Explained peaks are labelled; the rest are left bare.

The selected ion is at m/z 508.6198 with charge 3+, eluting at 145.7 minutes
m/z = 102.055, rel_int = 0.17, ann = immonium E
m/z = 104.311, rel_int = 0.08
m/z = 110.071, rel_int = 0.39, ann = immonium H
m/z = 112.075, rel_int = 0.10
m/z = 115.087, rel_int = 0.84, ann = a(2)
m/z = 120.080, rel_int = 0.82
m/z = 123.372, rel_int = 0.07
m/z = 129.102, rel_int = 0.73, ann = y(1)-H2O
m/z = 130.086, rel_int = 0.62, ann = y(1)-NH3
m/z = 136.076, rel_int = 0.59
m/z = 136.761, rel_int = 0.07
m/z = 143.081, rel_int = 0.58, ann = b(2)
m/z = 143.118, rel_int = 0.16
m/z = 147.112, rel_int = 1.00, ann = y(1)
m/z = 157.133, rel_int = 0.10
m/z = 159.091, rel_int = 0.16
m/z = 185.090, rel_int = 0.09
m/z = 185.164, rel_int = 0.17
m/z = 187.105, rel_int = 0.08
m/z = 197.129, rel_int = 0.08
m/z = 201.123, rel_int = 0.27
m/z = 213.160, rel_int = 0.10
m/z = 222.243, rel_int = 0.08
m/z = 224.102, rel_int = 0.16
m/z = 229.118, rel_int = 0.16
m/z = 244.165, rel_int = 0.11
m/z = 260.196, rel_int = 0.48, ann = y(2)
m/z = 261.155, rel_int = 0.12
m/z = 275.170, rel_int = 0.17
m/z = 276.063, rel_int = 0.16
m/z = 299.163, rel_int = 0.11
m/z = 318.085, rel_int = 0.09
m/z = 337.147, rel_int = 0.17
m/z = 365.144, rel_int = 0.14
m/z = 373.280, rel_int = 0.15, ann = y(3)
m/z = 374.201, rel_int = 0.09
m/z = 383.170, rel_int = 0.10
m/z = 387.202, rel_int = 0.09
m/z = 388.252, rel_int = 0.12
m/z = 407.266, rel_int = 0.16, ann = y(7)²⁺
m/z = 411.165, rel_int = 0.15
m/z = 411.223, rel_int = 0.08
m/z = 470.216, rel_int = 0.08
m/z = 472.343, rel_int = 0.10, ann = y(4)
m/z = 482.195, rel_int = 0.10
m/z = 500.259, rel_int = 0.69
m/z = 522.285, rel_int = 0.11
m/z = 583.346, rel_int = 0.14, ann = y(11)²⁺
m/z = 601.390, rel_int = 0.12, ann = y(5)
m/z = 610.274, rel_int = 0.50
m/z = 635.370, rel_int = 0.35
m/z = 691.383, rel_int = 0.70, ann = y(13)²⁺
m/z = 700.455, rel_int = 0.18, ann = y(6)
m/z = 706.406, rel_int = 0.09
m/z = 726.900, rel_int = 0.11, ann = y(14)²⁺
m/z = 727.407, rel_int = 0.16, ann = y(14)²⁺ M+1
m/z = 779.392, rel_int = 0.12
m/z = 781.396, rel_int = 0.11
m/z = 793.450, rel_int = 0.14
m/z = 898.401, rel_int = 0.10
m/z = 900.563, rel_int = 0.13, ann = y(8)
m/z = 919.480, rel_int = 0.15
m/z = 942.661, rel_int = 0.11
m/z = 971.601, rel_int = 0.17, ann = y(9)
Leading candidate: AASEGHASIVEVLLK - 99%
Modified residues: none
Molecular formula: C67H114N18O22
Monoisotopic mass: 1522.8355 Da
Intensity explained: 47%
Bonds covered: 12 of 14
Protein: GA-binding protein subunit beta-1 (GABPB1, Q06547)
Location: 78-92
Observed mass: 1522.838 Da
Residues whose order the peaks leave open: S3-E4, G5-H6

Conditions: The sample under study is from Homo sapiens. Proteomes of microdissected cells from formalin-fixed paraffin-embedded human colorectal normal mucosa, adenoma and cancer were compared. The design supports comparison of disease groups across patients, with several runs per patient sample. Conditions of this sample: material: colorectal tissue, microdissected cells (FFPE); clinical group: normal mucosa. These are HCD spectra.